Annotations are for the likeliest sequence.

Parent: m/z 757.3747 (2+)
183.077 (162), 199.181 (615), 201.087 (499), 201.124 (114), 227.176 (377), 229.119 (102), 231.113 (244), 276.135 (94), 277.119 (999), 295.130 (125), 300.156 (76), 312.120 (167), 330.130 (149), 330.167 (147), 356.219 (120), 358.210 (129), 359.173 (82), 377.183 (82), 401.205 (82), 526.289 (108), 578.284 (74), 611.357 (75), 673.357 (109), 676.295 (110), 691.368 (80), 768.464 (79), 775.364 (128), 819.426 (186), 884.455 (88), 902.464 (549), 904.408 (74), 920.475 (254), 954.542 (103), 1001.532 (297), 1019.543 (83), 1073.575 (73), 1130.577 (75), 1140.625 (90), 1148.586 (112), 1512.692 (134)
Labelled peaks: 295.130 -> y(2) +EF, 227.176 -> b(2) +LI, 356.219 -> b(3) +E, 691.368 -> b(6) +STF, 819.426 -> b(7) +Q, 920.475 -> b(8) +T, 1019.543 -> b(9) +V, 1148.586 -> b(10) +E, 277.119 -> y(2)-H2O, 526.289 -> b(5)-H2O, 673.357 -> b(6)-H2O, 902.464 -> b(8)-H2O, 1001.532 -> b(9)-H2O, 1130.577 -> b(10)-H2O, 199.181 -> a(2), 183.077 -> internal EA-H2O, 201.087 -> internal EA, 201.124 -> internal TV, 229.119 -> internal VE, 276.135 -> internal FQ, 300.156 -> internal VEA, 312.120 -> internal EAE-H2O, 330.130 -> internal EAE, 330.167 -> internal IES, 359.173 -> internal TFQ-H2O, 377.183 -> internal TFQ, 401.205 -> internal TVEA
What it could be:
  LIESTFQTVEAEF, very high
Mods: none
Mass error: +0.0 ppm
Matched intensity: 81%
Backbone bonds with an ion: 8 of 12
From protein: Nucleoporin NUP159 (NUP159, P40477)
Observed mass: 1512.735 Da
Termini: one end was not made by the enzyme

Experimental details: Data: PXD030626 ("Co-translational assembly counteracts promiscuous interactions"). Taxonomy: Saccharomyces cerevisiae. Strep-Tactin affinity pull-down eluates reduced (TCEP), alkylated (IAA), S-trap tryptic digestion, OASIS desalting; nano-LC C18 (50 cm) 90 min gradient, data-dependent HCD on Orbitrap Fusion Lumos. Recorded for this sample: material: affinity pull-down eluate. The digestion used trypsin. These spectra were measured on Orbitrap Fusion Lumos. Multiply charged fragments may be listed at their singly charged m/z, since the data were charge-deconvoluted.